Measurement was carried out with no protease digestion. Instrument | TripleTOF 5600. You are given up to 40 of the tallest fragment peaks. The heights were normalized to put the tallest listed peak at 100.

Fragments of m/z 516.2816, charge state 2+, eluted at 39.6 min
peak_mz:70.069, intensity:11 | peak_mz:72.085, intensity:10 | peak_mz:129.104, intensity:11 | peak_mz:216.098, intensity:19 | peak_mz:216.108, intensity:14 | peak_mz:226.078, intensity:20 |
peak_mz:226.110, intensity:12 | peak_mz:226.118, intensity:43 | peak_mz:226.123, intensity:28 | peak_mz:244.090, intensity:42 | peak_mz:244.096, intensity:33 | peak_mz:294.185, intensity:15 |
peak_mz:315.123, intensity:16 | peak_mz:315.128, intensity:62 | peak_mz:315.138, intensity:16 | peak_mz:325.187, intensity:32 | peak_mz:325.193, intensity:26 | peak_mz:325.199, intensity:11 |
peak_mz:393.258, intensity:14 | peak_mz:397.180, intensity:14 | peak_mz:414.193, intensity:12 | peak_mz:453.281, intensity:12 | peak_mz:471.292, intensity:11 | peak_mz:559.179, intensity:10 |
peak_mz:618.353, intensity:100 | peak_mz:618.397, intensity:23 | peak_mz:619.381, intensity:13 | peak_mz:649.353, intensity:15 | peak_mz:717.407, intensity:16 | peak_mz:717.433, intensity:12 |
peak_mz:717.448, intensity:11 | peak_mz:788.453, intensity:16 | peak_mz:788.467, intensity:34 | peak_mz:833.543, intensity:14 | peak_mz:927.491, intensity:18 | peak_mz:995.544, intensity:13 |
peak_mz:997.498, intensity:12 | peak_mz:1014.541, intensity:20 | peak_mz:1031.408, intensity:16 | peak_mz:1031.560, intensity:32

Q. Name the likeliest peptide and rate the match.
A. {"NEAVPQVKF": "near certain, 99%"}

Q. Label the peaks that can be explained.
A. {"y2+": 294.19, "y5+": 618.35, "y6+": 717.43, "y7+": 788.47, "b2+": 244.09, "b3+": 315.13, "b4+": 414.19, "b2-H2O+": 226.08, "a2+": 216.10, "VPQ internal": 325.19, "PQVK internal": 453.28}

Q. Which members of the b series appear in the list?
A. b2, b3 and b4.